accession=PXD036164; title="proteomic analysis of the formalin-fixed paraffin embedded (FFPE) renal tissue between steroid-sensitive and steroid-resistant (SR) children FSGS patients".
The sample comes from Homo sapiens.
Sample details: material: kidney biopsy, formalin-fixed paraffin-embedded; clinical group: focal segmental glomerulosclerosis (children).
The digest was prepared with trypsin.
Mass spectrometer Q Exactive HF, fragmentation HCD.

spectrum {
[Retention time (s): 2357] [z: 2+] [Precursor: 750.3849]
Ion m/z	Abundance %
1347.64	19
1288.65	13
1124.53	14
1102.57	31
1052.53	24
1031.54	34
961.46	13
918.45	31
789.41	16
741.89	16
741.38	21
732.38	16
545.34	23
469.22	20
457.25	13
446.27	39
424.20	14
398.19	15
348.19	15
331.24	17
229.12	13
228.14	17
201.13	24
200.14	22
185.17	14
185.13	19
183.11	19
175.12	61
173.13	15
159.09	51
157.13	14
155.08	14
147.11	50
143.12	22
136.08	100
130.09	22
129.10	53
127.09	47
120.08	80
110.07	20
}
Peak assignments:
ion	m/z
y1	175.12
y7	789.41
y8	918.45
y9	1031.54
y10	1102.57
y11	1288.65
b3	398.19
b4	469.22
p-H2O(2+)	741.38
imm. W	159.09
Ranking:
1. (cam)-GPWALEEESLVGR, 60%